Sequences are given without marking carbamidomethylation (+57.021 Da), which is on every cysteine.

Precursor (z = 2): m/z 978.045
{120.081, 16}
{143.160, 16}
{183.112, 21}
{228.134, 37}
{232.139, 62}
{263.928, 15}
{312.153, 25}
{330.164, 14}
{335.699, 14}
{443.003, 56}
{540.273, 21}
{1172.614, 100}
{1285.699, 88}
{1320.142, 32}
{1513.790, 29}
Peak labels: y2 +GR = 232.139 | y12 = 1172.614 | y13 +I = 1285.699 | b3 +ISE = 330.164 | b2-18 = 183.112 | b3-18 = 312.153 | b5-17 = 540.273 | int. IN = 228.134
Sequences that fit:
  ISEINLITGIIALAGEDGR, 0.60
  other, 0.40
Measured neutral mass: 1954.075 Da

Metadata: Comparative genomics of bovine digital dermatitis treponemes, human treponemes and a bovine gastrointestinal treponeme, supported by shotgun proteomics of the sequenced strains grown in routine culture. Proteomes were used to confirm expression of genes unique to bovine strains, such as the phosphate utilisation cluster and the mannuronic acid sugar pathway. Sample conditions: material: cell pellet. Proteolytic enzyme: trypsin. Instrument for these spectra: Q Exactive.